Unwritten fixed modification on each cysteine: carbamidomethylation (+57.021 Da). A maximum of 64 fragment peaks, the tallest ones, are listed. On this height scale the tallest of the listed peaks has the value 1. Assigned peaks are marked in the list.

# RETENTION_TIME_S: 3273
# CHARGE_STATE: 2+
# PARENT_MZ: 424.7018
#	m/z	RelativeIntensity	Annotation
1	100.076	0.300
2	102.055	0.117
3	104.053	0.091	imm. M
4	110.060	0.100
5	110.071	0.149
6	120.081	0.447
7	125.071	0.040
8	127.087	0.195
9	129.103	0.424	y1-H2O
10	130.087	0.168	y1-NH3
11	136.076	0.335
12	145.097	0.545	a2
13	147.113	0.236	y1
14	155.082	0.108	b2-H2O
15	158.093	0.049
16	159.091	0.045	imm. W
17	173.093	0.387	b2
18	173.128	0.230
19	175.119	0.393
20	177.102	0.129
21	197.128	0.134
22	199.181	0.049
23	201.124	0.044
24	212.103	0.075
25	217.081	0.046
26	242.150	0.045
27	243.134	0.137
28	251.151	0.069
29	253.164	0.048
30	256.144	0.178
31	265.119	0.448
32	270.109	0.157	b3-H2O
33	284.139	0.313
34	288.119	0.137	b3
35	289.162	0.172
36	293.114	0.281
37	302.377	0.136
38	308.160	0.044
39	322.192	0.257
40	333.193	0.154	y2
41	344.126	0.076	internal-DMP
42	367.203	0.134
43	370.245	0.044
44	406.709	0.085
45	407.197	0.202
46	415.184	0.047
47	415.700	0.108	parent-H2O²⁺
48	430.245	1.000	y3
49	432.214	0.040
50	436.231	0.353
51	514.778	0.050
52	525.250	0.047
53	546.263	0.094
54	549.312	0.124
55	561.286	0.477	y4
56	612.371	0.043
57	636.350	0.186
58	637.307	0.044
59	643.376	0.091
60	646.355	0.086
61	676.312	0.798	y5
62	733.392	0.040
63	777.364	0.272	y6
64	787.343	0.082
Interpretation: ATDMPWK 99%
Theoretical neutral mass: 847.3898 Da
Mass error: -0.9 ppm
Matched intensity: 43%
Backbone bonds with an ion: 6 of 6
Source protein: Serine/threonine-protein kinase MRCK alpha (CDC42BPA, Q5VT25)
Order taken from the database: none

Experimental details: Species: Homo sapiens. Sample conditions: material: cultured breast cancer cells; fraction: 01. The proteins were cleaved with trypsin. MS2 fragmentation method: HCD.